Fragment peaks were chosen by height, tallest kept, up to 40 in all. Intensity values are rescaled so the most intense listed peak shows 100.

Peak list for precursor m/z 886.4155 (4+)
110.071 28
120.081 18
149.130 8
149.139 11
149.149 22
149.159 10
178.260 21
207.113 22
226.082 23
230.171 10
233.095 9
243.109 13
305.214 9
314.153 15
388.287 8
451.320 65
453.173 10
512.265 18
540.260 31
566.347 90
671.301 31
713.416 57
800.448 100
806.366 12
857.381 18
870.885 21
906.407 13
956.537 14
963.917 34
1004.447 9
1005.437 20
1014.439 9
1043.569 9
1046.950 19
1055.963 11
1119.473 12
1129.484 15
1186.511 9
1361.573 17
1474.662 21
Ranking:
1. MTVAHMWFDNQIHEADTTENQSGVSFDK[+304.2071] | 99%
Elemental formula: C147[13C]7H229N39[15N]2O51S2
Calculated mass: 3541.6203 Da
Precursor error: +3.5 ppm
Intensity explained: 82%
Bonds covered: 21 of 27
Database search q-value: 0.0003
Taxon: Mus musculus
Measured neutral mass: 3541.633 Da
Peaks accounted for: {"y1": 451.320, "y2": 566.347, "y3": 713.416, "y4": 800.448, "y6": 956.537, "y7": 1043.569, "b2": 233.095, "b5": 540.260, "b6": 671.301, "b7": 857.381, "b8": 1004.447, "b9": 1119.473, "b11": 1361.573, "b12": 1474.662, "b13^2": 806.366, "b14^2": 870.885, "b15^2": 906.407, "b16^2": 963.917, "b17^2": 1014.439, "b19^2": 1129.484, "b20^2": 1186.511, "b3-H2O": 314.153, "b17-H2O^2": 1005.437, "b18-H2O^2": 1055.963, "a5": 512.265, "internal NQ": 243.109, "internal HEAD": 453.173, "imm H": 110.071, "imm F": 120.081, "cleaved tag": 305.214}

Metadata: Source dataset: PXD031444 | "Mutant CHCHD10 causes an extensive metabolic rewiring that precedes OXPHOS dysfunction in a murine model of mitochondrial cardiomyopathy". Sample: Mus musculus. Sample details: material: heart. Digestion of the proteins employed trypsin. Note that the data were acquired on Orbitrap Fusion Lumos with HCD fragmentation.